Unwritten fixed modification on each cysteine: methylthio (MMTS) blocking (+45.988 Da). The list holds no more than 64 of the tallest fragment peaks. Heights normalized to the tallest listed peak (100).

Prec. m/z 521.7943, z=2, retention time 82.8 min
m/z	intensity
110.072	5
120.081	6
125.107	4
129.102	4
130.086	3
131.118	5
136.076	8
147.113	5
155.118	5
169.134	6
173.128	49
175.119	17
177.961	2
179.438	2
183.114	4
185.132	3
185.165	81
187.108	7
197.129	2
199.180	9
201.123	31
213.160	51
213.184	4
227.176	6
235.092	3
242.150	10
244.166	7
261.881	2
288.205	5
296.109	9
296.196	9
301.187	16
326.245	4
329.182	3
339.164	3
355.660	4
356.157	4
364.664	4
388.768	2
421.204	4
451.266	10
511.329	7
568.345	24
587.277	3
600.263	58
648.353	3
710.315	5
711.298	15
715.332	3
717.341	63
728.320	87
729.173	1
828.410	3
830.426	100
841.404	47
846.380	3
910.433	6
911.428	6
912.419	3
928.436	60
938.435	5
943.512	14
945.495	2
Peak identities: y1 147.113; y2 244.166; y3 301.187; y5 511.329; y6 568.345; y7 717.341; y8 830.426; y9 943.512; b2 213.160; b3 326.245; y1-H2O 129.102; y1-NH3 130.086; a2 185.165; int(LL-CO) 199.180; int(LL) 227.176
Shortlist:
#1 VLLCGPIGPK, 0.99
Molecular formula: C47H83N11O11S2
Monoisotopic mass: 1041.5715 Da
Precursor error: +2.4 ppm
Share of listed intensity explained: 42%
Bond coverage: 8 of 9
Protein: ADP-dependent glucokinase (Adpgk, G3V784)
Observed mass: 1041.574 Da

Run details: Sample from Rattus norvegicus. Recorded for this sample: strain: BXH6 recombinant inbred; material: liver; genotype: wild type. Protease: trypsin. How were the spectra acquired? On Orbitrap Exploris 480, using HCD.